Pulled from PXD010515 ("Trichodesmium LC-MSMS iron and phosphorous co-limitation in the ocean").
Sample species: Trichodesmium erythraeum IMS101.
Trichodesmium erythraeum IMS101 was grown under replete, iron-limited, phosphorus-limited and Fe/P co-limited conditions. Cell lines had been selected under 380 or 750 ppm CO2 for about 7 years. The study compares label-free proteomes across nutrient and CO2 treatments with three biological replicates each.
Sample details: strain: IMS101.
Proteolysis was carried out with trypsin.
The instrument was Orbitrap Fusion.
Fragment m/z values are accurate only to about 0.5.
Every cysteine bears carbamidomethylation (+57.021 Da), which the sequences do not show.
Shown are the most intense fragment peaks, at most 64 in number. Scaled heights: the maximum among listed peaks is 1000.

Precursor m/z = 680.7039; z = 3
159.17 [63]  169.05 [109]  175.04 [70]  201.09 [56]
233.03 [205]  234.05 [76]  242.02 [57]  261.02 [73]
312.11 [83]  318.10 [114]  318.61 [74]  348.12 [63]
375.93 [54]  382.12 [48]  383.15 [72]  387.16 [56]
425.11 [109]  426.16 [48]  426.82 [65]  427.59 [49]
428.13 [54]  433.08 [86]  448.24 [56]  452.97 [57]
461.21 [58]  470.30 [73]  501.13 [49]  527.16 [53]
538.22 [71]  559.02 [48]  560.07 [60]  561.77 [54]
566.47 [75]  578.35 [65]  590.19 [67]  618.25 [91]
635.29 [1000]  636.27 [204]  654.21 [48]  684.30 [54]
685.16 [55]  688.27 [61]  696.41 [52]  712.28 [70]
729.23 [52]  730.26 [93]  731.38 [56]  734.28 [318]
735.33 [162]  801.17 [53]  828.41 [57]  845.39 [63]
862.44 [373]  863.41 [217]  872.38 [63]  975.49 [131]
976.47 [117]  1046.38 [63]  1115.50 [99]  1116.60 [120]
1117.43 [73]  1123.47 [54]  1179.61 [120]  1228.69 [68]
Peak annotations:
  175.04 y1
  425.11 y3
  538.22 y4
  635.29 y5
  734.28 y6
  862.44 y7
  975.49 y8
  561.77 y9^2
  1179.61 y10
  261.02 b2
  375.93 b3
  433.08 b4
  618.25 y5-NH3
  845.39 y7-NH3
  730.26 b7-H2O
  233.03 a2
  348.12 a3
  318.10 y5^2 or b6^2
  636.27 y5 M+1
  731.38 b7-H2O M+1
  735.33 y6 M+1
  863.41 y7 M+1
Putative peptide: M[Oxidation]LDGTTLLGM[Oxidation]LQVPLHLR
Match probability: 0.99
Other possibilities: nothing close
Modified residues: oxidation on M1 and oxidation on M10 | Elemental formula: C89H154N24O26S2 | Cleavages seen: 12 of 17 | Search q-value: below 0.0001 | Species: Trichodesmium erythraeum | Measured neutral mass: 2039.090 Da | Order not shown by the fragments: M1-L2, T5-L8, H16-L17